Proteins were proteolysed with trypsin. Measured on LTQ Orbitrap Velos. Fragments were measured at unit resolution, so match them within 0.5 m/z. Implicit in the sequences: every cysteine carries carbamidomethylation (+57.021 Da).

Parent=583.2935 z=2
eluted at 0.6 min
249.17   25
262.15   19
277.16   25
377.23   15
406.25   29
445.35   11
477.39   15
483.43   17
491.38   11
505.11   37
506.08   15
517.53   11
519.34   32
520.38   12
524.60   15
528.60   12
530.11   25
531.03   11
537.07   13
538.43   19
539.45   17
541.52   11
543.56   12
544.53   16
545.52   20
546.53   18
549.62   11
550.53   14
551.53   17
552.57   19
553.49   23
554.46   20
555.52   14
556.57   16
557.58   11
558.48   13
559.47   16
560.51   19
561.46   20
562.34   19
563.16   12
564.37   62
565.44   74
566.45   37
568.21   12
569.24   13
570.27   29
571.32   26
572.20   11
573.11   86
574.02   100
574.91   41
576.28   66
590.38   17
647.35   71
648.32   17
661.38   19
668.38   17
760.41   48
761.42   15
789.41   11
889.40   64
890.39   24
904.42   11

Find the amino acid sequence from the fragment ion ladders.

The precursor at m/z 583.2935 with charge 2+ has a neutral mass of 1164.572 Da.

y ions, from the C-terminus, starting at water plus a proton (19.018):
y2 262.15: +243.13 = a gap, perhaps D + K/Q, or E + N, or G + W, or R + S
y3 377.23: +115.08 = D
y4 505.11: +127.88 = K/Q
y5 576.28: +71.17 = A
y6 647.35: +71.07 = A
y7 760.41: +113.06 = L/I
y8 889.40: +128.99 = E
Beyond the last y ion, up to the whole peptide (MH+): 276.18 = a gap, perhaps E + F, or E + M(+15.99), or L/I + Y

Starting from a proton (1.007), the b series reads from the N-terminus:
b2 277.16: +276.15 = a gap, perhaps E + F, or E + M(+15.99), or L/I + Y
b3 406.25: +129.09 = E
b4 519.34: +113.09 = L/I
b5 590.38: +71.04 = A
b6 661.38: +71.00 = A
b7 789.41: +128.03 = K/Q
b8 904.42: +115.01 = D
From the end of the b ladder to the whole peptide (MH+, less water): 243.15 = a gap, perhaps D + K/Q, or E + N, or G + W, or R + S

From these steps alone: [276.15 Da]ELAA(K/Q)D[243.13 Da]. Any L could be I.

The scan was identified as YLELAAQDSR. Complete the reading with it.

YL weighs 276.147, for the gap of 276.15.
SR weighs 243.133, for the gap of 243.13.
Whole peptide: calculated 1164.578 Da, measured 1164.572.

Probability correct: 99%
Fragment matches: 262.15 = y2 +SR; 377.23 = y3 +D; 505.11 = y4 +Q; 576.28 = y5 +A; 647.35 = y6 +A; 760.41 = y7 +L; 889.40 = y8 +E; 445.35 = y8^2; 277.16 = b2 +YL; 406.25 = b3 +E; 519.34 = b4 +L; 590.38 = b5 +A; 661.38 = b6 +A; 789.41 = b7 +Q; 904.42 = b8 +D; 249.17 = a2; 491.38 = a4; 574.02 = parent-H2O^2; 506.08 = y4 isotope; 520.38 = b4 isotope; 648.32 = y6 isotope; 761.42 = y7 isotope; 890.39 = y8 isotope